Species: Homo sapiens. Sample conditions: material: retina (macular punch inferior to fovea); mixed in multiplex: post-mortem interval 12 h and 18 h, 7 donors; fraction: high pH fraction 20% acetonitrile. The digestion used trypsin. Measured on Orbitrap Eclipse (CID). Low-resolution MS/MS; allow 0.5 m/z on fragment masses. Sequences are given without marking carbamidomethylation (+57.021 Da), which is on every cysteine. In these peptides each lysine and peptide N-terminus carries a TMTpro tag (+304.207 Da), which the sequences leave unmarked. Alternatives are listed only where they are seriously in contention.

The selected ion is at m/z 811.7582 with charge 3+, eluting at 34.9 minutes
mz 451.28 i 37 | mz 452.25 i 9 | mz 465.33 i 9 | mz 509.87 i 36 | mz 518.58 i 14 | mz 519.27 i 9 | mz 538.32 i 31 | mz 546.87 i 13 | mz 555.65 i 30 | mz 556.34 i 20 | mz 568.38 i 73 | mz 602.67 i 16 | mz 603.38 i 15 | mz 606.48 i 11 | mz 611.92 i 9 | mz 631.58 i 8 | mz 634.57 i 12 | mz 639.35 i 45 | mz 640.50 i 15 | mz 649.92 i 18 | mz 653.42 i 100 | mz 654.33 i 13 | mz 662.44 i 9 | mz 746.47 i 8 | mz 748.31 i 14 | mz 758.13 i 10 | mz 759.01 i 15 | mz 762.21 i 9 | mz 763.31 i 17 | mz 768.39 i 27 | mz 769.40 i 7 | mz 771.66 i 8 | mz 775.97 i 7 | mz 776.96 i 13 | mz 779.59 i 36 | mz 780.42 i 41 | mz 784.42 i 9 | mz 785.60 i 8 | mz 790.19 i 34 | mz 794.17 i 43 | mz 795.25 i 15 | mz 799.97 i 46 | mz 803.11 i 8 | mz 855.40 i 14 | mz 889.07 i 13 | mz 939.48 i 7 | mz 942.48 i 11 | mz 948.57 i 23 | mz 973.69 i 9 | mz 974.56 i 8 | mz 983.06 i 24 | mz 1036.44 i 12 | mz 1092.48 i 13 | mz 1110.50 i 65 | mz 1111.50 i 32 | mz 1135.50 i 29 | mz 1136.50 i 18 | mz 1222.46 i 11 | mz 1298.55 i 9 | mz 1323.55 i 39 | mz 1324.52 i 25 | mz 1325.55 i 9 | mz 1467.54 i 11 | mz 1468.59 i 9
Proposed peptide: QN[Deamidated]QTTSAVSTPASSETSK
Est. probability: 50%
Other candidates: QNQ[Deamidated]TTSAVSTPASSETSK - 25%; Q[Deamidated]NQTTSAVSTPASSETSK - 20%
Protein: E3 SUMO-protein ligase RanBP2 (RANBP2, P49792)
Neutral mass: 2432.253 Da
Peaks accounted for (first sequence):
b10-H2O++ 653.42
b8++ 568.38
y8 1110.50
y3 639.35
b10 1323.55
y1 451.28
b13++ 790.19
y8 isotope 1111.50
y2 538.32
b8 1135.50
y4 768.39
b10 isotope 1324.52
b17-H2O++ 983.06
b16++ 948.57
b8 isotope 1136.50
y10++ 649.92
y3 isotope 640.50
y5 855.40
b15-H2O++ 889.07
b7 1036.44
y6 942.48
b9 1222.46
y9++ 606.48
b10++ 662.44
b9++ 611.92
y10 1298.55
y1 isotope 452.25
b12++ 746.47
b16-H2O++ 939.48